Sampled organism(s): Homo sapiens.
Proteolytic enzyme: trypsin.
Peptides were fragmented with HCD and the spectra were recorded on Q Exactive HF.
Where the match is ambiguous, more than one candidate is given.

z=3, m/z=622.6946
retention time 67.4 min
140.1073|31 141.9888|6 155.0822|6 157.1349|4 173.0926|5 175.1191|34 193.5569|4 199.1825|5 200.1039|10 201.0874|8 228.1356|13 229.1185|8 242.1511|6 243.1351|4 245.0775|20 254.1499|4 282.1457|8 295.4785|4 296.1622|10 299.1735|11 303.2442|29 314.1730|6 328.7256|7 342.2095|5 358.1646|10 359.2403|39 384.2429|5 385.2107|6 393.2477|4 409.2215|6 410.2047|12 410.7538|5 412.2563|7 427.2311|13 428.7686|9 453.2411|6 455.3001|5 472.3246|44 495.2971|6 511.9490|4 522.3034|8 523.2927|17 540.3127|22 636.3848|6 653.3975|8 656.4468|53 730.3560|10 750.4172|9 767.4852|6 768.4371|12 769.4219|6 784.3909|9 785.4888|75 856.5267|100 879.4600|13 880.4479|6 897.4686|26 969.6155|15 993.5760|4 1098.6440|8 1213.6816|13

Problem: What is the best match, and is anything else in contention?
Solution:
  QAVQILDELAEK[Propionyl]LK[Propionyl]R 90%

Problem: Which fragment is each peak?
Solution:
175.1191  y1
359.2403  y2
472.3246  y3
656.4468  y4
328.7256  y4++
785.4888  y5
393.2477  y5++
856.5267  y6
428.7686  y6++
969.6155  y7
1098.6440  y8
1213.6816  y9
200.1039  b2
299.1735  b3
427.2311  b4
540.3127  b5
653.3975  b6
897.4686  b8
342.2095  y2-NH3
455.3001  y3-NH3
767.4852  y5-H2O
384.2429  y5-H2O++
282.1457  b3-NH3
409.2215  b4-H2O
410.2047  b4-NH3
522.3034  b5-H2O
523.2927  b5-NH3
750.4172  b7-H2O
879.4600  b8-H2O
880.4479  b8-NH3
173.0926  internal AE-CO
201.0874  internal AE
228.1356  internal VQ
229.1185  internal LD
242.1511  internal QI
243.1351  internal EL
245.0775  internal DE
296.1622  internal EK[Propionyl]-H2O
314.1730  internal EK[Propionyl]
385.2107  internal AEK[Propionyl]
412.2563  internal AVQI

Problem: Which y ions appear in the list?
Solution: y1, y2, y3, y4, y5, y6, y7, y8 and y9.

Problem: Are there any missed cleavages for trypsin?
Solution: There are none.

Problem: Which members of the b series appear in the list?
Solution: b2, b3, b4, b5, b6 and b8.

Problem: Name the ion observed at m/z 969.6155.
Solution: That's y7 at m/z 969.6155, in other words the last 7 residues (LAEKLKR), charge 1+.